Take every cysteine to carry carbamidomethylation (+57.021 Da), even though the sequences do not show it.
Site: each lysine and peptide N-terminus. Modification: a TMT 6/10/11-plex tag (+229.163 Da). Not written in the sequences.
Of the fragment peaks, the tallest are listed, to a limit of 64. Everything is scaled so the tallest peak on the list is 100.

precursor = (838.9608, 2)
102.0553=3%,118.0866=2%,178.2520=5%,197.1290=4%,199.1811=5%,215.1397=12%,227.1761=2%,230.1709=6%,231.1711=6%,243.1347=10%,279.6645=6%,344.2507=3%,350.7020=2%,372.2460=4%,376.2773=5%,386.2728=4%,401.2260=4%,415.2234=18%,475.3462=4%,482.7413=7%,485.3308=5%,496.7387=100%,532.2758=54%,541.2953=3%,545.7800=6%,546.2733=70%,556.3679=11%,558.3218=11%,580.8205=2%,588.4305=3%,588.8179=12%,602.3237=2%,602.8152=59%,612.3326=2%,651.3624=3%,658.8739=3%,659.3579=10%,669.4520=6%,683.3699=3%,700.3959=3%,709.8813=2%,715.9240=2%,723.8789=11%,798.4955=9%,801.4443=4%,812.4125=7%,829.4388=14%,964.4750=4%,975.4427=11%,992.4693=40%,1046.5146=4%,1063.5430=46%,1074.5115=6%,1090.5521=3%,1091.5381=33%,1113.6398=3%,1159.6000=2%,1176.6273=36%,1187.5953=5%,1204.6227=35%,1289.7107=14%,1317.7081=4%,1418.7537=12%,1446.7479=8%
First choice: RGDAAEM(diox)VLIELV
Chance of being right: 90%
PTMs: dioxidation on M7 | Elemental formula: C69[13C]4H126N17[15N]O24S | Error: +3.1 ppm | Share of listed intensity explained: 78% | Cleavages seen: 10 of 12 | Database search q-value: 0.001 | Protein match: Large ribosomal subunit protein bL17 (rplQ, B8G1Z5) | Residues: 100-112 | Protein's organism: Desulfitobacterium hafniense | Observed mass: 1675.907 Da | Order taken from the database: G2-D3
Fragment matches:
102.0553=3% Imm-E,118.0866=2% y1,178.2520=5% unknown,197.1290=4% unknown,199.1811=5% int LI-CO,215.1397=12% int IE-CO,227.1761=2% int LI,230.1709=6% cleaved tag,231.1711=6% y2,243.1347=10% int IE,279.6645=6% unknown,344.2507=3% unknown,350.7020=2% unknown,372.2460=4% unknown,376.2773=5% unknown,386.2728=4% b1,401.2260=4% unknown,415.2234=18% b6++,475.3462=4% unknown,482.7413=7% unknown,485.3308=5% unknown,496.7387=100% b7++,532.2758=54% unknown,541.2953=3% b3-NH3,545.7800=6% unknown,546.2733=70% b8++,556.3679=11% unknown,558.3218=11% b3,580.8205=2% unknown,588.4305=3% unknown,588.8179=12% unknown,602.3237=2% unknown,602.8152=59% b9++,612.3326=2% b4-NH3,651.3624=3% unknown,658.8739=3% unknown,659.3579=10% b10++,669.4520=6% unknown,683.3699=3% b5-NH3,700.3959=3% b5,709.8813=2% unknown,715.9240=2% unknown,723.8789=11% b11++,798.4955=9% unknown,801.4443=4% a6,812.4125=7% b6-NH3,829.4388=14% b6,964.4750=4% a7,975.4427=11% b7-NH3,992.4693=40% b7,1046.5146=4% unknown,1063.5430=46% a8,1074.5115=6% b8-NH3,1090.5521=3% unknown,1091.5381=33% b8,1113.6398=3% unknown,1159.6000=2% unknown,1176.6273=36% a9,1187.5953=5% b9-NH3,1204.6227=35% b9,1289.7107=14% a10,1317.7081=4% b10,1418.7537=12% a11,1446.7479=8% b11

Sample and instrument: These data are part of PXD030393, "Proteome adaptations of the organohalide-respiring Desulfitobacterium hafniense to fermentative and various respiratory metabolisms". Taxonomy: Desulfitobacterium hafniense DCB-2. The sample: strain: DCB-2; material: cells; extract: OFF-Gel peptide fraction; fraction: 01. Protein digestion was performed with trypsin. Instrument used: Orbitrap Fusion Lumos. Fragmentation used: HCD.